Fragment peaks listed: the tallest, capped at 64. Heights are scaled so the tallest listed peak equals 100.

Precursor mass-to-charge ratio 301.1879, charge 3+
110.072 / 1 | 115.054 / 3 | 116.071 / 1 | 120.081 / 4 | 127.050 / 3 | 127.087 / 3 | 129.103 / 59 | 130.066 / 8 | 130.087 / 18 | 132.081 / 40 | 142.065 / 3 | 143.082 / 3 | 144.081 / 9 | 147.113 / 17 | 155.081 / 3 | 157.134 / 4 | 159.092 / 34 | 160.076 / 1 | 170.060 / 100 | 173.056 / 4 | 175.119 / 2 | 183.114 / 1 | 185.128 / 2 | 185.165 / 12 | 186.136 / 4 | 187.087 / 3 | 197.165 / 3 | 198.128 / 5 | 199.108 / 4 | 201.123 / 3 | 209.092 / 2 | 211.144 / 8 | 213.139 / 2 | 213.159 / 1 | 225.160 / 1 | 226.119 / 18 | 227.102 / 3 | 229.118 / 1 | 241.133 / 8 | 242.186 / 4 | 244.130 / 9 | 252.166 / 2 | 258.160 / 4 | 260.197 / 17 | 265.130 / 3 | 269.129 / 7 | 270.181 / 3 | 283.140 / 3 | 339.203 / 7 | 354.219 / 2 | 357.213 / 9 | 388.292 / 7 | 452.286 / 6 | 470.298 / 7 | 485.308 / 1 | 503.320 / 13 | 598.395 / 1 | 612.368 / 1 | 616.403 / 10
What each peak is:
129.103,y1-H2O
130.087,y1-NH3
147.113,y1
159.092,Imm-W
186.136,y3-NH3^2+
242.186,y2-H2O
252.166,y4^2+
258.160,a2
260.197,y2
357.213,internal LDK
388.292,y3
470.298,internal LDKL
485.308,y4-H2O
503.320,y4
598.395,y5-H2O
616.403,y5
Peptide matches:
#1 WVLDKLK - 0.99
Modifications: none | Elemental formula: C44H72N10O10 | Calculated monoisotopic mass: 900.5433 Da | Intensity explained: 40% | Protein match: Elongation factor 1-alpha (tef-1, Q01372) | Protein's organism: Neurospora crassa | Order not fixed by the main ion series: W1-V2

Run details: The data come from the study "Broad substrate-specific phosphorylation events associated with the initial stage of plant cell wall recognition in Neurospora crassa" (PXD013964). The analysed material came from Neurospora crassa. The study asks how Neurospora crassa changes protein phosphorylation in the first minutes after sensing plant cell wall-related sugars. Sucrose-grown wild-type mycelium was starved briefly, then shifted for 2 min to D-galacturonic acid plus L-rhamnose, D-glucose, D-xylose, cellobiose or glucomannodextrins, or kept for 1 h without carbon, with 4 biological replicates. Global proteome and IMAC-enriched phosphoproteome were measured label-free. Enzymatic digestion was performed using trypsin. The peptides were measured on Q Exactive.